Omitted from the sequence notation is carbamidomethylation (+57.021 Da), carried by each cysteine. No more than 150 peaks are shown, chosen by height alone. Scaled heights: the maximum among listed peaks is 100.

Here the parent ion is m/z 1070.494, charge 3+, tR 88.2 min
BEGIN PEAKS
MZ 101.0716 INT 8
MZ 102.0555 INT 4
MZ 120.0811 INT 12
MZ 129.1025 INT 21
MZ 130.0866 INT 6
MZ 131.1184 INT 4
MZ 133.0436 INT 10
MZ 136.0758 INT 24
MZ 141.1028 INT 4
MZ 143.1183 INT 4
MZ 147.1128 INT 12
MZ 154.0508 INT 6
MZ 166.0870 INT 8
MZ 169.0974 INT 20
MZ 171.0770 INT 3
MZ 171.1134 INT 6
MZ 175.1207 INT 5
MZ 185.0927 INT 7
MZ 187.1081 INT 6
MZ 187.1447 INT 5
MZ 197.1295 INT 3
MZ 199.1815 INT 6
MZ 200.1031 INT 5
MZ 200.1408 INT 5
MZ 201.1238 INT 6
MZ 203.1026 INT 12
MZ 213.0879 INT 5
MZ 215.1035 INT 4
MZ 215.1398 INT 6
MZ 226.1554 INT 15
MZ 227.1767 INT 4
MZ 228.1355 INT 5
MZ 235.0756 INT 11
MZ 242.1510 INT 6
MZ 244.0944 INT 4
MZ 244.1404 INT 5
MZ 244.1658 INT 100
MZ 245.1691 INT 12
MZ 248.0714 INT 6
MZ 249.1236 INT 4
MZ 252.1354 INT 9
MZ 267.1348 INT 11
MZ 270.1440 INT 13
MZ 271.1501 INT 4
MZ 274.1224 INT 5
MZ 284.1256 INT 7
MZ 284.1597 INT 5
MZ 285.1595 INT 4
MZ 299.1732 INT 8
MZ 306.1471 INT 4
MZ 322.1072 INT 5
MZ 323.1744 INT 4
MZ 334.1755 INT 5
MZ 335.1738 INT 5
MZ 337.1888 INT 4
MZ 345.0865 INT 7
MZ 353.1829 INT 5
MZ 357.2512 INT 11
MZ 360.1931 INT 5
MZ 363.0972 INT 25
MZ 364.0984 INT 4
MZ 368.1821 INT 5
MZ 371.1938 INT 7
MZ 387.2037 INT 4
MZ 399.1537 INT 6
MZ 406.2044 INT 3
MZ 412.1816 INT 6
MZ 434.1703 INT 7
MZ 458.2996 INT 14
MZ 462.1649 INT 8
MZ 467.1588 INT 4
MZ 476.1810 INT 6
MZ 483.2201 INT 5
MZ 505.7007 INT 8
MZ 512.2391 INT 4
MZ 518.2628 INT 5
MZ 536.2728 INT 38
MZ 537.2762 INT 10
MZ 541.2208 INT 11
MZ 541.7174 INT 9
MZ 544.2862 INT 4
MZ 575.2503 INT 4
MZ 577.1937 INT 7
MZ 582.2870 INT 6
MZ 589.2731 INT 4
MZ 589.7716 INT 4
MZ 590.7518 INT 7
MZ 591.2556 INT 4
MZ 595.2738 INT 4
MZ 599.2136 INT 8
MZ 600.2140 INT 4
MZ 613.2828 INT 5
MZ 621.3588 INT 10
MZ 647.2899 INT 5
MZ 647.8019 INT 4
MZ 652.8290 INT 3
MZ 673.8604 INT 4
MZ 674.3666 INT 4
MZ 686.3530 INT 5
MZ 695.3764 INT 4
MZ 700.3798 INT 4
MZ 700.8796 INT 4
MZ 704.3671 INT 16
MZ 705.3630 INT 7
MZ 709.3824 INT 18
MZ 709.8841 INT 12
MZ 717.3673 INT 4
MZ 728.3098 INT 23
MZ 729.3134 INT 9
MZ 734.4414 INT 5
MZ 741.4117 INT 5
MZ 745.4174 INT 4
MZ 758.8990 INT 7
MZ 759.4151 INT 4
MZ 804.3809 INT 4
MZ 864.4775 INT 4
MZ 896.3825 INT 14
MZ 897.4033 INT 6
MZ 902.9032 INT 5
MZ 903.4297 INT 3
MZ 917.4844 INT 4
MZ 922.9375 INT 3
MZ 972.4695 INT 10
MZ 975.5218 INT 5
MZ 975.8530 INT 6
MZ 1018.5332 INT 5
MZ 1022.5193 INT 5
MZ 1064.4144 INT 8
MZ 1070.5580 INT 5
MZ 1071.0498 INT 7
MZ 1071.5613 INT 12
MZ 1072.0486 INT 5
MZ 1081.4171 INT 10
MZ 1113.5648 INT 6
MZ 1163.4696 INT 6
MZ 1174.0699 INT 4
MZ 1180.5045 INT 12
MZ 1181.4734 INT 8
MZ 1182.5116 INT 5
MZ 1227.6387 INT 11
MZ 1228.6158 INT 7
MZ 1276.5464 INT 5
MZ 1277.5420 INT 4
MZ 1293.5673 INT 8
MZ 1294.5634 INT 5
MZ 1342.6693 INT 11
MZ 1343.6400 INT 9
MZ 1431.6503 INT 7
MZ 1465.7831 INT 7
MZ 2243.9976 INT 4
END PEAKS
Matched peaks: 102.0555 -> immonium E, 129.1025 -> y1-H2O, 130.0866 -> y1-NH3, 133.0436 -> immonium C(cam), 136.0758 -> immonium Y, 147.1128 -> y1, 171.0770 -> b2-CH4SO, 226.1554 -> y2-H2O, 235.0756 -> b2, 244.1658 -> y2, 245.1691 -> y2 iso1, 322.1072 -> b3, 345.0865 -> internal-CSD-H2O, 357.2512 -> y3, 363.0972 -> internal-CSD, 364.0984 -> internal-CSD iso1, 387.2037 -> internal-LIC, 412.1816 -> internal-NPAE, 458.2996 -> y4, 462.1649 -> internal-CSDV, 467.1588 -> b4-H2O, 476.1810 -> internal-ICSD, 483.2201 -> internal-PAENA, 582.2870 -> internal-PAENAV, 599.2136 -> b5, 600.2140 -> b5 iso1, 621.3588 -> y5, 734.4414 -> y6, 1064.4144 -> b10-NH3, 1081.4171 -> b10, 1113.5648 -> y9, 1163.4696 -> b11-NH3, 1180.5045 -> b11, 1227.6387 -> y11, 1276.5464 -> b12-NH3, 1277.5420 -> b12-NH3 iso1, 1293.5673 -> b12, 1294.5634 -> b12 iso1, 1342.6693 -> y12
Possible sequences:
- SM[+15.9949]SYNPAENAVLICSDVDGGSYELYTIPK, near certain
Intensity explained: 37%
Bonds covered: 15 of 28
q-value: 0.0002
Observed mass: 3208.460 Da
Order taken from the database: S1-M2, Y4-N5, P6-A10, I13-V17, S21-E23

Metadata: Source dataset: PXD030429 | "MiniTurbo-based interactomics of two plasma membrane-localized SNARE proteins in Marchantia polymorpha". The sample derives from Marchantia polymorpha. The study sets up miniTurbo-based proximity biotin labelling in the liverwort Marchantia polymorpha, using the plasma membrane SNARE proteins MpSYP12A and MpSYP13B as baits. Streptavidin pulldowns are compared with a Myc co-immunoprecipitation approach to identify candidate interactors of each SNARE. Protease for the digest: trypsin. For these measurements the instrument was Q Exactive and fragmentation was done by HCD.